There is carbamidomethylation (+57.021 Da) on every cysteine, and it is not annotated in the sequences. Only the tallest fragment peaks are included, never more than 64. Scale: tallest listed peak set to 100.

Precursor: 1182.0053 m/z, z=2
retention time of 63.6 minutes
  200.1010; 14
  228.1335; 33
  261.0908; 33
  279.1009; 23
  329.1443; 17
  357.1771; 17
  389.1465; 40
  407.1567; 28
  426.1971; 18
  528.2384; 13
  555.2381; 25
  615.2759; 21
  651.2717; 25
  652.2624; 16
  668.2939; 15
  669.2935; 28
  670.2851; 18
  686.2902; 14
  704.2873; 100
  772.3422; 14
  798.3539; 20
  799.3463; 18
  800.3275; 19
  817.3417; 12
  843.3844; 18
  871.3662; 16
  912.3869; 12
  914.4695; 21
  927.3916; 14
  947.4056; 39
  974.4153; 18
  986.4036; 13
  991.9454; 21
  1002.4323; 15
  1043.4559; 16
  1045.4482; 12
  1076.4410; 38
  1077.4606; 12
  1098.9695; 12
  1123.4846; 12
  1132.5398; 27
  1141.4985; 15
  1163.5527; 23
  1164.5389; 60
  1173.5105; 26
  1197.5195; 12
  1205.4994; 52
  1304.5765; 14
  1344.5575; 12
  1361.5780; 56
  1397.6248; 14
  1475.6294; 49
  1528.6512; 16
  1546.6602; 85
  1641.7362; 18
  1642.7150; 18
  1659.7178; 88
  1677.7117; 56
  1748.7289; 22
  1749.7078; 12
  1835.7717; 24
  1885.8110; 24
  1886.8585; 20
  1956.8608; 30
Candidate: LNEGNSAMANGVEEKDPEAQEM (confidence 99%)
Mods: none
Elemental formula: C94H151N27O40S2
Intensity explained: 74%
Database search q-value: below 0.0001
Order not shown by the fragments: L1-N2, G4-N5, K15-D16, P17-E18, E21-M22
Marked peaks:
200.1010: int AQ
228.1335: b2
261.0908: y2-H2O
279.1009: y2
329.1443: int EAQ
357.1771: b3
389.1465: y3-H2O
407.1567: y3
426.1971: int PEAQ
528.2384: b5
555.2381: int PEAQE
615.2759: b6
668.2939: b7-H2O
669.2935: b7-NH3
686.2902: y6-H2O
704.2873: y6
799.3463: b8-H2O
800.3275: b8-NH3
817.3417: b8
871.3662: b9-NH3
947.4056: y8
1002.4323: b10
1076.4410: y9
1098.9695: b21-NH3^2
1141.4985: b12-NH3
1173.5105: prec-NH3^2
1205.4994: y10
1304.5765: y11
1344.5575: y12-NH3
1361.5780: y12
1475.6294: y13
1528.6512: y14-H2O
1546.6602: y14
1641.7362: b16-H2O
1642.7150: b16-NH3
1659.7178: b16
1677.7117: y15
1748.7289: y16
1835.7717: y17
1885.8110: b18
1956.8608: b19

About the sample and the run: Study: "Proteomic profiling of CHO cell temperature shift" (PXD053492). The sample material stems from Cricetulus griseus. Conditions of this sample: strain: CHO-K1 (monoclonal antibody producing); material: cells; medium: SFM-II; treatment: temperature shift to 31 °C. The proteins were cleaved with trypsin. Fragmentation: HCD; instrument: Orbitrap Eclipse.